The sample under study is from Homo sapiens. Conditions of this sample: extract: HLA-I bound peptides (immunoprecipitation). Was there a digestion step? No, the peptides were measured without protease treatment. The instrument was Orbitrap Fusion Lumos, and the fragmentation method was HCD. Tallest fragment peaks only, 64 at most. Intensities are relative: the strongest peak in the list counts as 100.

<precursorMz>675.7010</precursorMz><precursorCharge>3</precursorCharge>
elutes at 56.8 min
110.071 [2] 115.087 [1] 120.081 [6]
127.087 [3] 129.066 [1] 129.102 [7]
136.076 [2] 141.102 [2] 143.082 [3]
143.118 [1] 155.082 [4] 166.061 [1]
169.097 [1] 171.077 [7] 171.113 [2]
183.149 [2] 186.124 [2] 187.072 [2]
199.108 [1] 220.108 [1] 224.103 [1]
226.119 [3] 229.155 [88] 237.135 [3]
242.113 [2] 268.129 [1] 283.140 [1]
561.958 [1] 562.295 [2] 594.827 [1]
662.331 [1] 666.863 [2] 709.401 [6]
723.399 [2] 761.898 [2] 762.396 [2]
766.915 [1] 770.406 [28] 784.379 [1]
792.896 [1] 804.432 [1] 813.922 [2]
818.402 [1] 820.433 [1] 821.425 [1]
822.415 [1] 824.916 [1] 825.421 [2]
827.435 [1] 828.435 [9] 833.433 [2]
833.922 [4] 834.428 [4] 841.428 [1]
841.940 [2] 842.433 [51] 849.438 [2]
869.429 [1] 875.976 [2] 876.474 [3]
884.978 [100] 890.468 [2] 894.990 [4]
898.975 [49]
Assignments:
  229.155 y2+ +PL
  894.990 y16++
  237.135 b2+ +VH
  841.428 b7+
  770.406 b13++
  813.922 b14++ +S
  842.433 b15++ +G
  898.975 b16++ +I
  761.898 b13-NH3++
  833.433 b15-H2O++
  833.922 b15-NH3++
  890.468 b16-NH3++
  143.118 int(AV-CO)
  171.113 int(AV)
  110.071 imm H
  136.076 imm Y
  762.396 b13-NH3++ 13C
  834.428 b15-NH3++ 13C
Call: VHDNYVIRRTAVDSGIPL (prob. 0.90)
Modified residues: none; Elemental formula: C89H145N27O27; Explained intensity: 55%; Bond coverage: 6 of 17; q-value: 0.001; Source protein: Carbamoyl-phosphate synthase [ammonia], mitochondrial (CPS1, P31327); Measured neutral mass: 2024.081 Da; Order not shown by the fragments: V1-H2, D3-I7, R8-D13, P17-L18